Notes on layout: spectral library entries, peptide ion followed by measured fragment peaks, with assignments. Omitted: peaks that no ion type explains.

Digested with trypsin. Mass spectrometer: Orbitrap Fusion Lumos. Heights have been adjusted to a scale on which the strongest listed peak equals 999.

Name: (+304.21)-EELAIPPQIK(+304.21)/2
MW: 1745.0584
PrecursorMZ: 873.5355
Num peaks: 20
305.214 60 whole tag
323.171 42 int. PPQ
406.260 26 a1
434.256 82 b1
436.256 49 int. IPPQ
443.787 84 y5(2+)
451.320 174 y1
563.299 138 b2
564.405 58 y2
648.388 24 a3
676.382 177 b3
692.461 64 y3
719.427 37 a4
747.419 596 b4
789.512 167 y4
832.508 80 a5
860.504 432 b5
886.566 999 y5
999.652 75 y6
1070.683 28 y7
Probability correct: 0.99

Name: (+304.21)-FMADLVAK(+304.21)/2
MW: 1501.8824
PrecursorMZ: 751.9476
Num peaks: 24
300.154 21 int. ADL
305.214 210 whole tag
318.111 31 int. MAD
424.287 192 a1
431.194 27 int. MADL
451.319 481 y1
452.282 522 b1
522.356 627 y2
555.328 70 a2
583.322 285 b2
621.424 270 y3
626.365 39 a3
654.359 202 b3
734.508 364 y4
742.938 54 parent-H2O(2+)
769.385 999 b4
849.534 164 y5
854.478 84 a5
882.468 629 b5
920.571 177 y6
953.542 70 a6
981.537 587 b6
1051.611 182 y7
1052.574 296 b7
Probability correct: 0.99

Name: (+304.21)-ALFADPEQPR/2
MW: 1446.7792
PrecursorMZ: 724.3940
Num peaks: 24
175.118 14 y1
227.101 14 int. PE
255.144 45 y2-NH3
272.171 40 y2
305.213 19 whole tag
348.256 25 a1
355.160 55 int. PEQ
376.250 88 b1
382.217 12 y3-H2O
383.202 15 y3-NH3
400.229 79 y3
461.339 11 a2
489.334 58 b2
608.410 12 a3
609.296 40 y5-NH3
626.323 999 y5
636.402 42 b3
707.438 30 b4
741.348 11 y6
812.384 11 y7
822.464 283 b5
959.453 20 y8
1048.560 21 b7
1072.535 24 y9
Probability correct: 0.99

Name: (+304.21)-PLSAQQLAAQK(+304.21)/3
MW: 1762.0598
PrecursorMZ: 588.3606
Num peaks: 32
200.103 227 int. AQ
257.124 163 int. QQ
281.679 79 y2-NH3(2+)
287.134 79 int. SAQ
305.214 168 whole tag
328.162 60 int. AQQ
451.319 940 y1
487.356 81 a2
515.350 631 b2
561.368 72 y2-H2O
562.351 247 y2-NH3
579.378 508 y2
584.371 467 b3-H2O
602.382 999 b3
645.422 91 a4
650.414 786 y3
655.409 214 b4-H2O
673.419 885 b4
703.445 20 y4-H2O
704.421 67 y4-NH3
721.451 752 y4
773.478 71 a5
801.477 699 b5
817.509 22 y5-NH3
834.535 132 y5
901.541 56 a6
912.506 74 b6-NH3
929.535 466 b6
945.563 22 y6-NH3
962.590 27 y6
1042.620 46 b7
1113.662 27 b8
Probability correct: 0.99

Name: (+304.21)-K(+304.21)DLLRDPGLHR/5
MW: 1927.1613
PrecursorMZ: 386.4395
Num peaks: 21
110.071 176 imm(H)
175.119 353 y1
213.134 30 y3(2+)
290.172 596 y5(2+)
294.167 41 y2-H2O
295.150 74 y2-NH3
305.214 149 whole tag
312.178 487 y2
369.262 129 b1(2+)
412.275 120 b5(3+)
425.262 197 y3
426.775 377 b2(2+)
450.618 999 b6(3+)
482.282 866 y4
498.304 148 int. DLLR
501.976 469 b8(3+)
538.816 106 y9(2+)
579.335 367 y5
596.337 152 y10(2+)
666.907 59 b6-NH3(2+)
714.940 18 b7-H2O(2+)
Probability correct: 0.99

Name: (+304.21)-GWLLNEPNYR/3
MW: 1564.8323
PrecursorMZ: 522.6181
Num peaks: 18
275.142 69 y4(2+)
305.214 208 whole tag
362.236 304 b1
375.167 51 int. PNY
435.198 67 y3-NH3
452.225 118 y3
520.320 368 a2
548.315 999 b2
549.276 983 y4
633.409 164 a3
660.310 89 y5-H2O
661.399 865 b3
678.319 153 y5
774.484 171 b4
775.334 123 y6-NH3
792.362 579 y6
888.419 94 y7-NH3
905.443 149 y7
Probability correct: 0.99